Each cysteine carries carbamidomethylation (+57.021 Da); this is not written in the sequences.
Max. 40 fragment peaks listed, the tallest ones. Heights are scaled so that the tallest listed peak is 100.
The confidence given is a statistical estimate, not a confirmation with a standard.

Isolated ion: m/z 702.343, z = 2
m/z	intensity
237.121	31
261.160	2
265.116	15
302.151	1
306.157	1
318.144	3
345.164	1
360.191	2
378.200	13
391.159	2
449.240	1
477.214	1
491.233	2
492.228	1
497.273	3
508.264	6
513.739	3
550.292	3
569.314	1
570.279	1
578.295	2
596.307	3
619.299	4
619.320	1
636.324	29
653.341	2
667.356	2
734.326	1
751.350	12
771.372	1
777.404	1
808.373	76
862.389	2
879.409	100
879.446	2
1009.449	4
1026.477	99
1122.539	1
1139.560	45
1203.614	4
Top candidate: TYLFAGDQFWR - 99%
Matched intensity: 94% | Observed mass: 1402.671 Da | Residues whose order the peaks leave open: T1-Y2, F9-R11
Peak labels: [(508.264, "y3"), (636.324, "y4"), (751.350, "y5"), (808.373, "y6"), (879.409, "y7"), (1026.477, "y8"), (513.739, "y8(2+)"), (1139.560, "y9"), (570.279, "y9(2+)"), (265.116, "b2"), (378.200, "b3"), (596.307, "b5"), (491.233, "y3-NH3"), (619.299, "y4-NH3"), (734.326, "y5-NH3"), (862.389, "y7-NH3"), (1009.449, "y8-NH3"), (1122.539, "y9-NH3"), (360.191, "b3-H2O"), (578.295, "b5-H2O"), (237.121, "a2"), (261.160, "internal LF"), (391.159, "internal DQF")]

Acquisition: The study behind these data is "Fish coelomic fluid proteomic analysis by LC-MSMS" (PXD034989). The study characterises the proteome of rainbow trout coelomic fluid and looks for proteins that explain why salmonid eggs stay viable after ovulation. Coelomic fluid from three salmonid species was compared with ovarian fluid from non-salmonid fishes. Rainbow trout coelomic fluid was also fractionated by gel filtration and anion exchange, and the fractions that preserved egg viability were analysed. Protein digestion was performed with trypsin. The spectra were recorded on timsTOF Pro.